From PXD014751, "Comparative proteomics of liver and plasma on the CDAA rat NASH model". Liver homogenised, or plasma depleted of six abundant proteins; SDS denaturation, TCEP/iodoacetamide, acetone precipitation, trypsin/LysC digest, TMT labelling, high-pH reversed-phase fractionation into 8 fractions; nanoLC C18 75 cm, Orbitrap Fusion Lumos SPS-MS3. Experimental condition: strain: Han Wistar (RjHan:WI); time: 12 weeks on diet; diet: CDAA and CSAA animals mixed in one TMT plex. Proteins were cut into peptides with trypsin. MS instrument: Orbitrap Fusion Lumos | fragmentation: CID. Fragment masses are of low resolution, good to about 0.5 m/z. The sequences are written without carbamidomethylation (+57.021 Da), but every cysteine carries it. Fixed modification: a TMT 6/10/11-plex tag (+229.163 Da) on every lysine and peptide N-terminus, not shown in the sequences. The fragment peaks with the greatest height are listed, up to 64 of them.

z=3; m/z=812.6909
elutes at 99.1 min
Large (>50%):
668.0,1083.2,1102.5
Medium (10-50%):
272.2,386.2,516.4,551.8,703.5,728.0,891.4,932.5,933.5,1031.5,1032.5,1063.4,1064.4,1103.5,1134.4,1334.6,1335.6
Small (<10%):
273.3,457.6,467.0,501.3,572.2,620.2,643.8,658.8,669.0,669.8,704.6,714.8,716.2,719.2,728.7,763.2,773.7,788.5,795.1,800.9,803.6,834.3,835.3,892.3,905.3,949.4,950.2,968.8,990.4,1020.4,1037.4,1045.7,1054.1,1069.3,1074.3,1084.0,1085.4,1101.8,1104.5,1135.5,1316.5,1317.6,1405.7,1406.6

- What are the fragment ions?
  272.2 y2 +PR, 386.2 y3 +N, 501.3 y4 +D, 572.2 y5 +A, 834.3 y7 +DM[Oxidation], 891.4 y8 +G, 990.4 y9 +V, 1334.6 y12 +PSC, 668.0 y12 2+, 1405.7 y13 +A, 703.5 y13 2+, 932.5 b6, 1031.5 b7 +V, 516.4 b7 2+, 1102.5 b8 +A, 551.8 b8 2+, 643.8 b10 2+ +PS, 1083.2 b18 2+, 1316.5 y12-H2O, 658.8 y12-H2O 2+, 714.8 b11-H2O 2+, 835.3 y7 isotope, 892.3 y8 isotope, 933.5 b6 isotope, 1032.5 b7 isotope, 1103.5 b8 isotope, 1335.6 y12 isotope

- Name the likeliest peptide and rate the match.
  NQEDSEVAPSCVGDM[Oxidation]ADNPR
Match probability: 0.99

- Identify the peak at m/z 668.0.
  m/z 668.0 is due to y12 2+, that is, the last 12 residues (PSCVGDMADNPR), charge 2+.

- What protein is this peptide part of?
  Septin-9 (Sept9, B2GVB4), residues 203 to 222 (not unique: other genes encoding it, 1).

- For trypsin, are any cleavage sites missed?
  No missed sites.

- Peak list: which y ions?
  y2, y3, y4, y5, y7, y8, y9, y12 and y13.